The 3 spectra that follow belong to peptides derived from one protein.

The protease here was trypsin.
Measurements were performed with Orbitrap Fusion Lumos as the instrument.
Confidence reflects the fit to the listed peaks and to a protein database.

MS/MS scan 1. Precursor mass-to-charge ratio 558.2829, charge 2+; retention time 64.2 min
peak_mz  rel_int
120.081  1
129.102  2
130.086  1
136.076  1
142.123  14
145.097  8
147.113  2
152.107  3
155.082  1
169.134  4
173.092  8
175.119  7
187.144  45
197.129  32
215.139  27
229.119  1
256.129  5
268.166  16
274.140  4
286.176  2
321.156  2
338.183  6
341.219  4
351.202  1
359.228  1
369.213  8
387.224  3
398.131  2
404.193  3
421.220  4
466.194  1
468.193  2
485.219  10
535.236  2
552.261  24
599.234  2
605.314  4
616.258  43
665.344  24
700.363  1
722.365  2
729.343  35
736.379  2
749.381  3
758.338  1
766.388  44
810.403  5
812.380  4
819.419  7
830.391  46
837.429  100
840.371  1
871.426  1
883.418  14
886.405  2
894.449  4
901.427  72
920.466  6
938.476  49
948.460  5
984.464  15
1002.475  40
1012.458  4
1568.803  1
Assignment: ITATLMM[+15.9949]YR
Probability correct: 0.99
Annotated peaks:
837.429: y7-CH4SO
901.427: y7
938.476: y8-CH4SO
830.391: y6
187.144: a2
766.388: y6-CH4SO
616.258: y4
1002.475: y8
729.343: y5
197.129: b2-H2O
215.139: b2
552.261: y4-CH4SO
665.344: y5-CH4SO
268.166: b3-H2O
984.464: y8-H2O
883.418: y7-H2O
485.219: y3
173.092: int TA
369.213: b4-H2O
145.097: int TA-CO
175.119: y1
338.183: y2
256.129: int TAT-H2O
274.140: int TAT
421.220: y3-CH4SO
812.380: y6-H2O
387.224: b4
321.156: y2-NH3
286.176: b3
468.193: y3-NH3
599.234: y4-NH3
136.076: Imm-Y
155.082: int TA-H2O
359.228: a4

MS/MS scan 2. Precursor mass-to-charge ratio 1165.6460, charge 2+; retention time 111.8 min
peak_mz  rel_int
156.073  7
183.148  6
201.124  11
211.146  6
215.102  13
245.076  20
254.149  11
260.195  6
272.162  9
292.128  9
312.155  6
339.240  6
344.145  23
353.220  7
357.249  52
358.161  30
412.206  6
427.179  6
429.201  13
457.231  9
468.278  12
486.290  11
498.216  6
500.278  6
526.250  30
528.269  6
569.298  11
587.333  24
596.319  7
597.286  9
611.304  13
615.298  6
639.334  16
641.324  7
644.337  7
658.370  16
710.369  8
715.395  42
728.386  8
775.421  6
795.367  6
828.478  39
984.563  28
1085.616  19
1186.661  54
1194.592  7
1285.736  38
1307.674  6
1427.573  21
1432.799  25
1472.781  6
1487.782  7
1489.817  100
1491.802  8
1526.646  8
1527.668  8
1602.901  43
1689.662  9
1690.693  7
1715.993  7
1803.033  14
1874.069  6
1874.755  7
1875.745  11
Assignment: VDELASLLGFVTTGVLGATEPLK
Probability correct: 0.99
Annotated peaks:
1489.817: y15
1186.661: y12
357.249: y3
1602.901: y16
715.395: y7
828.478: y8
1285.736: y13
358.161: int DEL
984.563: y10
1432.799: y14
587.333: y5
344.145: b3
245.076: int DE
1085.616: y11
658.370: y6
1803.033: y18
215.102: b2
468.278: y4-H2O
486.290: y4
201.124: int SL
597.286: b6-H2O
457.231: b4
710.369: b7-H2O
728.386: b7
1715.993: y17
1874.069: y19
615.298: b6
528.269: b5
339.240: y3-H2O
260.195: y2
1472.781: y15-NH3

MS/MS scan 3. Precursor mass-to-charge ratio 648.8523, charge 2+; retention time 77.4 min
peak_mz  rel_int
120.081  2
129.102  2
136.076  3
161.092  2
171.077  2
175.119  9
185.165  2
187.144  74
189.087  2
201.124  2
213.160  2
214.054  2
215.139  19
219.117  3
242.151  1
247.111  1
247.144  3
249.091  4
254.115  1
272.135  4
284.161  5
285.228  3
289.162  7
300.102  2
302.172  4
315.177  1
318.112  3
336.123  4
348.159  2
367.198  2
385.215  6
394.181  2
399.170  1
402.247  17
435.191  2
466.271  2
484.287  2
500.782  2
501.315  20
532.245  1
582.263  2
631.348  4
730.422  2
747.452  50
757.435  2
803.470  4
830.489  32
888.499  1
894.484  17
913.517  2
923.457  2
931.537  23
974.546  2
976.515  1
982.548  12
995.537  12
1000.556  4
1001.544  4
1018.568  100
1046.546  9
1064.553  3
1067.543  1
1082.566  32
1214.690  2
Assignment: TLSTM[+15.9949]VFVLNR
Probability correct: 0.99
Annotated peaks:
1018.568: y9-CH4SO
187.144: a2
747.452: y6
1082.566: y9
830.489: y7-CH4SO
931.537: y8-CH4SO
501.315: y4
215.139: b2
402.247: y3
894.484: y7
995.537: y8
175.119: y1
289.162: y2
284.161: b3-H2O
249.091: int TM[+15.9949]
336.123: int STM[+15.9949]
302.172: b3
272.135: y2-NH3
219.117: int M[+15.9949]V-CO
318.112: int STM[+15.9949]-H2O
247.144: int VF
1064.553: y9-H2O
435.191: int STM[+15.9949]V
185.165: int VL-CO
348.159: int TM[+15.9949]V
120.081: Imm-F
484.287: y4-NH3
213.160: int VL
171.077: int ST-H2O
394.181: int M[+15.9949]VF
189.087: int ST
161.092: int ST-CO
201.124: int LS
730.422: y6-NH3
532.245: b5-H2O
247.111: int M[+15.9949]V

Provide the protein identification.
Uncharacterized protein (g.16097, A0A1B6G5A7, Cuerna arida).

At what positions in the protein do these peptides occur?
TLSTMVFVLNR (87-97), ITATLMMYR (98-106), VDELASLLGFVTTGVLGATEPLK (232-254).

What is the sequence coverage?
Coverage = 43/265 residues = 16%.